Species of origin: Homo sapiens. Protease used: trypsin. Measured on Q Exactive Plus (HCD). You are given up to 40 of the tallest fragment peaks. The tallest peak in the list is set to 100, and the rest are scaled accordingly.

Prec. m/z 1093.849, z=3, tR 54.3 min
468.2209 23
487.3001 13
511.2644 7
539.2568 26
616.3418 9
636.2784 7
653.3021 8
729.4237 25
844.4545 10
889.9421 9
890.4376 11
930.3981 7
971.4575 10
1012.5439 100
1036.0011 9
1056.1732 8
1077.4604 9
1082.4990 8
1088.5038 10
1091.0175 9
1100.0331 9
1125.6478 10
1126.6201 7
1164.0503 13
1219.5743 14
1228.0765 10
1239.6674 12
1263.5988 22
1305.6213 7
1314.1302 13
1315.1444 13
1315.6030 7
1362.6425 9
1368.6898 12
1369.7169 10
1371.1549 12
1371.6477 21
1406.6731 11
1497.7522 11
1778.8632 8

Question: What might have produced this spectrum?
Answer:
  [Gln->pyro-Glu]-QNK[GG]ANTAQEQQYGSHEENLPADLEALQR, 0.99

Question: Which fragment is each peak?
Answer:
mz,ion
487.3001,y4
616.3418,y5
729.4237,y6
844.4545,y7
1012.5439,y9
1125.6478,y10
1239.6674,y11
1368.6898,y12
1497.7522,y13
1778.8632,y16
889.9421,y16^2
971.4575,y17^2
1164.0503,y20^2
1228.0765,y21^2
1263.5988,y22^2
1314.1302,y23^2
1371.1549,y24^2
1406.6731,y25^2
468.2209,b3
539.2568,b4
653.3021,b5
1082.4990,b9
1091.0175,y19-17^2
1219.5743,y21-17^2
1305.6213,y23-17^2
1362.6425,y24-17^2
636.2784,b5-17
511.2644,a4
890.4376,y16^2 isotope
1371.6477,y24^2 isotope

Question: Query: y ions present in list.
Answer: y4, y5, y6, y7, y9, y10, y11, y12, y13, y16, y17, y20, y21, y22, y23, y24 and y25.